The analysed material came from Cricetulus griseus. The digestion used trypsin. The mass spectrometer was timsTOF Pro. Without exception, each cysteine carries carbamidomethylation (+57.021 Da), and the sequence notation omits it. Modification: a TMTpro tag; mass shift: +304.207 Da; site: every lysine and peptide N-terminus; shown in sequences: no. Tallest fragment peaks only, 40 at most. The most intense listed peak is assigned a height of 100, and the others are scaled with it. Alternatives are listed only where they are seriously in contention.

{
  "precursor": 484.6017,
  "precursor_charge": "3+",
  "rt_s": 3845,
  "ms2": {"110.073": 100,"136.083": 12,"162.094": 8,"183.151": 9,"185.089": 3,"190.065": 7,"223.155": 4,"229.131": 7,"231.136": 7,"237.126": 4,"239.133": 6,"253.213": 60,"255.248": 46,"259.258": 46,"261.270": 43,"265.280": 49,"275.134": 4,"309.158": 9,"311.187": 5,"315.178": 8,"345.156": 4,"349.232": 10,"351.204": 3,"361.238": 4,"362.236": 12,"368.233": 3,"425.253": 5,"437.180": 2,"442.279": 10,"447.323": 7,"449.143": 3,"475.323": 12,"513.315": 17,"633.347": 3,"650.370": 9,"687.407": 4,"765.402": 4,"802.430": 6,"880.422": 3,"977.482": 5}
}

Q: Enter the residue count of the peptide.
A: It has 11 residues.

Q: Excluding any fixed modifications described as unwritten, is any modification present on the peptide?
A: The answer is no.

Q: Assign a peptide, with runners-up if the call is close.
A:
1. GLPDDHAGPIR, confident, 99%

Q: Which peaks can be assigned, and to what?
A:
442.279 y4
513.315 y5
650.370 y6
765.402 y7
880.422 y8
977.482 y9
362.236 b1
475.323 b2
687.407 b4
802.430 b5
368.233 y3-NH3
425.253 y4-NH3
633.347 y6-NH3
447.323 a2
110.073 immonium H